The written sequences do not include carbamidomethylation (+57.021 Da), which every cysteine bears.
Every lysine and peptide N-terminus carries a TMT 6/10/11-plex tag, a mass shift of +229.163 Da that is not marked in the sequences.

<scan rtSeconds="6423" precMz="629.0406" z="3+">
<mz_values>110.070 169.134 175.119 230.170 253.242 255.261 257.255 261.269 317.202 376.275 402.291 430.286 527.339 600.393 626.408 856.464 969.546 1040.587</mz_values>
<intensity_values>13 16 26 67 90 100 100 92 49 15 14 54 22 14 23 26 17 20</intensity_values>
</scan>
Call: SIPVTTAIESGRVVAR (prob. 90%)
Molecular formula: C79[13C]4H146N23[15N]O25
Error: +0.2 ppm
Cleavages seen: 6 of 15
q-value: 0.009
Neutral mass: 1884.100 Da
Residues the ladder does not order: T5-G11, R12-A15
Ions assigned: 175.12 [y1] | 230.17 [tag ion] | 317.20 [b1] | 402.29 [a2] | 430.29 [b2] | 527.34 [b3] | 600.39 [y5] | 626.41 [b4] | 856.46 [y8-NH3] | 969.55 [y9-NH3] | 1040.59 [y10-NH3]

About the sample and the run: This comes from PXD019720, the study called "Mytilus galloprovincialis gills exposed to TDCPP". The biological material was derived from Mytilus galloprovincialis. Experimental condition: run type: fraction series; material: gills; mixed conditions: control, solvent control (acetone) and TDCPP 10 µg/L at 7 and 28 days; extract: high pH reversed-phase peptide fraction; fraction: fraction 7. Proteolytic enzyme: trypsin. Measurements were performed with LTQ Orbitrap Elite as the instrument.